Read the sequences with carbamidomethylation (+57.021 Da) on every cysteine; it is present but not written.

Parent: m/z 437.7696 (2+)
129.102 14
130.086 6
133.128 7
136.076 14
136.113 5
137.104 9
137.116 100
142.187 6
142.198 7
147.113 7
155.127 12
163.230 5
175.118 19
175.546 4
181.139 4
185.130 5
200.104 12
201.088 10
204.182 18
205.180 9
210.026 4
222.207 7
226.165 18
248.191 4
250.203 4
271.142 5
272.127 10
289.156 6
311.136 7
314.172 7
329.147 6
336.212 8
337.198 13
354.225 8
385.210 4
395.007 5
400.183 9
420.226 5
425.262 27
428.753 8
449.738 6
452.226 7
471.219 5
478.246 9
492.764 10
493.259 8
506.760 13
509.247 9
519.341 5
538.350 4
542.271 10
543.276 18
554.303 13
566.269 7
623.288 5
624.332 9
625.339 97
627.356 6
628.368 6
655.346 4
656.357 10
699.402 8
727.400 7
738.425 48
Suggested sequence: K[+8.0142]IAEAQAK[+8.0142]
Probability: 99%
Theoretical neutral mass: 873.5255 Da
Mass error: -0.9 ppm
Matched intensity: 53%
From protein: Arginine and glutamate-rich protein 1 (ARGLU1, Q9NWB6)
Taxon: Homo sapiens
Precursor neutral mass: 873.525 Da
Order not shown by the fragments: none
Labelled peaks: {"137.116": "y1-H2O", "155.127": "y1", "222.207": "a2", "226.165": "y2", "250.203": "b2", "271.142": "internal AQA", "272.127": "internal AEA", "311.136": "internal EAQ-H2O", "314.172": "internal IAE", "329.147": "internal EAQ", "336.212": "y3-H2O", "337.198": "y3-NH3", "354.225": "y3", "385.210": "internal IAEA", "400.183": "internal AEAQ", "425.262": "y4", "554.303": "y5", "625.339": "y6", "738.425": "y7"}

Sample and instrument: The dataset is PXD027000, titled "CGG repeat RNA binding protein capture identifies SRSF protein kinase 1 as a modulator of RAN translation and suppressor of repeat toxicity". The sample analysed here came from Homo sapiens. The sample: strain: HEK293T; material: cells; extract: FLAG pull-down of PP7-tagged RNA. Peptides were produced with trypsin as the protease. The peptide ions were fragmented by HCD; the mass spectrometer was Orbitrap Fusion.